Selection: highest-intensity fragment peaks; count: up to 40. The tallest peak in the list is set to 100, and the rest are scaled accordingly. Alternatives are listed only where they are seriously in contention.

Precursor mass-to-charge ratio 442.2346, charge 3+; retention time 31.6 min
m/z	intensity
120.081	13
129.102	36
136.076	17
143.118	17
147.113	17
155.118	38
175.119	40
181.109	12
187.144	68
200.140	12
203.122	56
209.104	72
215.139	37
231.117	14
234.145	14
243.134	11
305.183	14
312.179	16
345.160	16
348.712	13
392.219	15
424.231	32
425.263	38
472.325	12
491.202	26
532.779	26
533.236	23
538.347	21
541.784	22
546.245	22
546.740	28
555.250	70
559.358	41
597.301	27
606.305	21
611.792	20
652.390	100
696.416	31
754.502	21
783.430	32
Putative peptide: LEEEQHSLLAR (prob. 99%)
Modifications: none
Molecular formula: C56H93N17O20
Error: +2.8 ppm
Cleavages seen: 6 of 10
Protein: IKBKB interacting protein (Ikbip, G3I2N0)
Protein positions: 238-248
Taxon: Cricetulus griseus
Measured neutral mass: 1323.682 Da
Peak annotations: 559.358 [y5+] | 175.119 [y1+] | 215.139 [a2+] | 696.416 [y6+] | 597.301 [y10-H2O++] | 532.779 [y9-H2O++] | 541.784 [y9++] | 606.305 [y10++] | 348.712 [y6++] | 472.325 [y4+] | 243.134 [b2+]

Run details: The sample was sourced from Cricetulus griseus. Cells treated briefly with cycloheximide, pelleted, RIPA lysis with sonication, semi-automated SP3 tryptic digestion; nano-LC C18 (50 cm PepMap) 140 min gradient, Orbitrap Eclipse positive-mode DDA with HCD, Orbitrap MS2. Recorded for this sample: strain: CHO-K1GS (non-antibody producing); material: cell pellet; medium: CD FortiCHO with 4 mM L-glutamine; treatment: cycloheximide before harvest; dose: 100 µg/ml for 5 min; time: 96 h (exponential phase). Digestion: trypsin. Acquired on Orbitrap Eclipse with HCD.